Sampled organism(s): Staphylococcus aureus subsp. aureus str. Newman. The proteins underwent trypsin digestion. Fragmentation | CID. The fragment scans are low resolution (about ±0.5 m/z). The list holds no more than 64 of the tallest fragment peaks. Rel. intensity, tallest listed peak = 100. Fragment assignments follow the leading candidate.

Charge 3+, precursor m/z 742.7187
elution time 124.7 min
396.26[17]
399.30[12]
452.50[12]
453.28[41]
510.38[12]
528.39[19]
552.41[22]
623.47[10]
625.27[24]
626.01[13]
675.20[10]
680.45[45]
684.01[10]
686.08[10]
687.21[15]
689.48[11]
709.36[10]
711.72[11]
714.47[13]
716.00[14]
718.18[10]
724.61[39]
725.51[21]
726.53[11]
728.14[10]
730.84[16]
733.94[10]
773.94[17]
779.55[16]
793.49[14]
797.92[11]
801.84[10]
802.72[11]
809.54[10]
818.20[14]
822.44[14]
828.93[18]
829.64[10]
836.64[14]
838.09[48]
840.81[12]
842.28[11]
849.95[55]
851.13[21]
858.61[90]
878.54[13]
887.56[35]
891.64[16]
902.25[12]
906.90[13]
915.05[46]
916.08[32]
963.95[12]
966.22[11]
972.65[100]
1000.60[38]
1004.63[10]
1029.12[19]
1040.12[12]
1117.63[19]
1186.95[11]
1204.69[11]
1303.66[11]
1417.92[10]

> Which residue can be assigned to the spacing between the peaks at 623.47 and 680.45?
With a residue mass of 57.02, glycine (G) matches the gap of 56.98.

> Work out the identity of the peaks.
396.26 [y3+] | 453.28 [y4+] | 552.41 [y5+] | 623.47 [y6+] | 680.45 [y7+] | 779.55 [y8+] | 836.64 [y9+] | 849.95 [y16++] | 1000.60 [y19++] | 528.39 [b5+] | 1004.63 [b9+] | 1117.63 [b10+] | 1204.69 [b11+] | 724.61 [b13++] | 773.94 [b14++] | 802.72 [b15++] | 838.09 [b16++] | 887.56 [b17++] | 510.38 [b5-H2O+] | 828.93 [b16-H2O++] | 878.54 [b17-H2O++]

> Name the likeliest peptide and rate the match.
IIETAPTDYLSWGVGAVGNPR[Label:13C(6)15N(4)] (99%)

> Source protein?
Bifunctional autolysin (atl, P0C5Z8), residues 298 to 318; number of other genes with the same peptide: 17.